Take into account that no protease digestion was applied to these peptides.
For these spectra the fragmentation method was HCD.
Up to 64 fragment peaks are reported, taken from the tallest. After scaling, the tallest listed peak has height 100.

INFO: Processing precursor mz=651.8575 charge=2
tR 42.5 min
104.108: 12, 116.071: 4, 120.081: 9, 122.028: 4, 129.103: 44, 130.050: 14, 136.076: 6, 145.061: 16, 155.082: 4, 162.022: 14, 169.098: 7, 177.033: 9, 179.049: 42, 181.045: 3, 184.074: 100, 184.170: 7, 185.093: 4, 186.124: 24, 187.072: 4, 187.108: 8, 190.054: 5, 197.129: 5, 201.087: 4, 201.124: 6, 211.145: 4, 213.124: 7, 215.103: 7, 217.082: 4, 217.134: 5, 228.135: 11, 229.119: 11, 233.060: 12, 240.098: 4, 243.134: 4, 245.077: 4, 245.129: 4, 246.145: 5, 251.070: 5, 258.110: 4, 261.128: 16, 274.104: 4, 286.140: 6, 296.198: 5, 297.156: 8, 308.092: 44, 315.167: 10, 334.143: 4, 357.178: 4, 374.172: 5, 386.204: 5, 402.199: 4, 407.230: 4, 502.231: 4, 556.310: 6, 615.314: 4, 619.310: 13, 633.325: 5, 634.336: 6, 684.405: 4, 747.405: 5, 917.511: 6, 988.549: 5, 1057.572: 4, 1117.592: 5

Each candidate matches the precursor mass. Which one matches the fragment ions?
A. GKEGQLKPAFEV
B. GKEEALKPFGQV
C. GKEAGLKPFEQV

Pick C, GKEAGLKPFEQV. Per candidate, the matched b and y ions number 4 for A, 6 for B and 12 for C.

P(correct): 99%
Interpreted peaks:
* 186.12 = b2
* 619.31 = y5
* 228.14 = y2-H2O
* 229.12 = y2-NH3
* 315.17 = b3
* 120.08 = imm F
* 297.16 = b3-H2O
* 169.10 = b2-NH3
* 556.31 = b6
* 917.51 = y8
* 988.55 = y9
* 374.17 = int. PFE
* 386.20 = b4
* 1117.59 = y10
* 246.15 = y2
* 747.41 = y6
* 258.11 = int. EAG
* 240.10 = int. EAG-H2O
* 1057.57 = b10
* 357.18 = y3-H2O
* 502.23 = int. PFEQ
* 684.41 = b7